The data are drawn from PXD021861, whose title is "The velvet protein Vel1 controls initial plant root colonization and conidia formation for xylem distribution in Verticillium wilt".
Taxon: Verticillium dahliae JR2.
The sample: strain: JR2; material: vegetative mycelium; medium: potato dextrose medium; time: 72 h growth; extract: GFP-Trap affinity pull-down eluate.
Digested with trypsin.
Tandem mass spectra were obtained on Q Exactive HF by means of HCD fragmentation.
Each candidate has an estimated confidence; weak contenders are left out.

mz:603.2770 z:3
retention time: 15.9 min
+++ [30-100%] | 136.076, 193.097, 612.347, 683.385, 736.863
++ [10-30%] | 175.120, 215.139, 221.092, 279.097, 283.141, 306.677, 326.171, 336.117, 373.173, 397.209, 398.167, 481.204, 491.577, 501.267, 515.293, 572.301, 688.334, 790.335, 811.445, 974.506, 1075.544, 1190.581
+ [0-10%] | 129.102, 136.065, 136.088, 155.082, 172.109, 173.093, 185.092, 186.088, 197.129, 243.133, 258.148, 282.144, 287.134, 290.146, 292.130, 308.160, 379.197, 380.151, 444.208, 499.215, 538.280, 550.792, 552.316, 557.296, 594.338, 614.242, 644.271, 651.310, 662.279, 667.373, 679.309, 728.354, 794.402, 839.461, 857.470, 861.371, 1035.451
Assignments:
Imm-Y	136.076
internal PG	155.082
y1	175.120
internal GQ	186.088
a2	193.097
b2	221.092
y4^2	258.148
internal YD	279.097
internal PGQ	283.141
y2	290.146
internal YQ	292.130
y5^2	306.677
b3	336.117
internal DPGQ	398.167
y13^3	491.577
internal PGQDT	499.215
y4	515.293
y9^2	538.280
y5-H2O	594.338
y5	612.347
y11-NH3^2	651.310
internal PGQDTY	662.279
y6	683.385
y12^2	688.334
y13-NH3^2	728.354
y13^2	736.863
y7	811.445
y8	974.506
y9	1075.544
y10	1190.581
Possible sequences: {"GYDPGQDTYQAPPKDR": "90%"}
Mods: none | Elemental formula: C78H114N22O28 | Calculated mass: 1806.8173 Da | Precursor mass error: -4.5 ppm | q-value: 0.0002 | Precursor neutral mass: 1806.809 Da | Residues the ladder does not order: G1-Y2, G5-Q6, P13-K14